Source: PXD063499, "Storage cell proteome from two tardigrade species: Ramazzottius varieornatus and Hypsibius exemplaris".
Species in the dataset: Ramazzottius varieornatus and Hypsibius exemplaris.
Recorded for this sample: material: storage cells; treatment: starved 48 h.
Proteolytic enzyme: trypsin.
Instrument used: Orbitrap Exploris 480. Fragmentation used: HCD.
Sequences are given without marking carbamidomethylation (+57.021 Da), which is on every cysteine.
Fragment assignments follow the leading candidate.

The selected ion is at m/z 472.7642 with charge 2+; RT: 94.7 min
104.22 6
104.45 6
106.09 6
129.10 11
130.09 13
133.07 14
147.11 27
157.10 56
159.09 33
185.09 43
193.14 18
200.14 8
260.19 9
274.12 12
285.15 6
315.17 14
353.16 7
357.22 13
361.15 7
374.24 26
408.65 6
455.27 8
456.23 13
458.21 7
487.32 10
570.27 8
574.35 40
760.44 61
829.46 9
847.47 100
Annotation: 147.11 y1+, 260.19 y2+, 374.24 y3+, 487.32 y4+, 574.35 y5+, 760.44 y6+, 847.47 y7+, 185.09 b2+, 129.10 y1-H2O+, 130.09 y1-NH3+, 357.22 y3-NH3+, 829.46 y7-H2O+, 353.16 b3-H2O+, 157.10 a2+, 274.12 internal SW, 315.17 internal SIN, 361.15 internal SWS, 159.09 W immonium
Interpretation: PSWSINIK
Reliability: 0.99
PTMs: none
Monoisotopic mass: 943.5127 Da
Precursor mass error: +1.2 ppm
Intensity explained: 82%
Bonds covered: 7 of 7
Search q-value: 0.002
Measured neutral mass: 943.514 Da
Termini: one end was not made by the enzyme
Stretches of unproven order: none